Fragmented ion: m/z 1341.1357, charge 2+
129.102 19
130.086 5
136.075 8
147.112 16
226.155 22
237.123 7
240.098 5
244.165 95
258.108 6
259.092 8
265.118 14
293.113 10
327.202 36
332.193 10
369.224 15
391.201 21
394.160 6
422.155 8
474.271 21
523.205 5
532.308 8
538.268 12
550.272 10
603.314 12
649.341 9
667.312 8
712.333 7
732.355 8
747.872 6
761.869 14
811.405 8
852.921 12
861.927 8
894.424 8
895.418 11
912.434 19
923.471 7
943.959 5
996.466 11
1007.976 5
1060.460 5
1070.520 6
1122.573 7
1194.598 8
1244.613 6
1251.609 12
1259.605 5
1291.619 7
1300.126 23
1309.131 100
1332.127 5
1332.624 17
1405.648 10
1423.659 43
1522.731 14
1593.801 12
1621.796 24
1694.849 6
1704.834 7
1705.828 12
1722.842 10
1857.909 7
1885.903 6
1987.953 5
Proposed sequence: EQC(cam)GPALRPIEGDVVTYEEFM(ox)PK
ID confidence: confident
Modified residues: carbamidomethylation on C3 and oxidation on M21
Formula: C117H181N29O39S2
Backbone bonds with an ion: 14 of 22
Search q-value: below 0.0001
Residues the ladder does not order: E1-Q2, C3-R8, P9-I10, G12-D13
Fragment matches:
129.102 19 y1-18
130.086 5 y1-17
136.075 8 immonium Y
147.112 16 y1
226.155 22 y2-18
237.123 7 int. TY-28
240.098 5 b2-18
244.165 95 y2
258.108 6 b2
259.092 8 int. EE
265.118 14 int. TY
293.113 10 int. YE
327.202 36 y3-64
332.193 10 ?
369.224 15 ?
391.201 21 y3
394.160 6 int. TYE
422.155 8 int. YEE
474.271 21 y4-64
523.205 5 int. TYEE
532.308 8 ?
538.268 12 y4
550.272 10 ?
603.314 12 y5-64
649.341 9 ?
667.312 8 y5
712.333 7 b13^2+
732.355 8 y6-64
747.872 6 ?
761.869 14 b14^2+
811.405 8 b15^2+
852.921 12 b16-18^2+
861.927 8 b16^2+
894.424 8 b8-18
895.418 11 y7-64
912.434 19 b8
923.471 7 ?
943.959 5 ?
996.466 11 y8-64
1007.976 5 b18^2+
1060.460 5 y8
1070.520 6 ?
1122.573 7 b10
1194.598 8 y10-64
1244.613 6 ?
1251.609 12 b11
1259.605 5 ?
1291.619 7 ?
1300.126 23 ?
1309.131 100 parent-64^2+
1332.127 5 parent-18^2+
1332.624 17 parent-17^2+
1405.648 10 b13-18
1423.659 43 b13
1522.731 14 b14
1593.801 12 a15
1621.796 24 b15
1694.849 6 a16
1704.834 7 b16-18
1705.828 12 b16-17
1722.842 10 b16
1857.909 7 a17
1885.903 6 b17
1987.953 5 ?

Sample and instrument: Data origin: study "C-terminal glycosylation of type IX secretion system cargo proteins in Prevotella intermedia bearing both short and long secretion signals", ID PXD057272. Taxonomy: Prevotella intermedia ATCC 25611 = DSM 20706. Sample details: strain: ATCC 25611; medium: brain-heart infusion and tryptic soy broth with hemin, vitamin K and cysteine; time: 24 h growth. Cleaved with trypsin. The instrument was Orbitrap Fusion Lumos.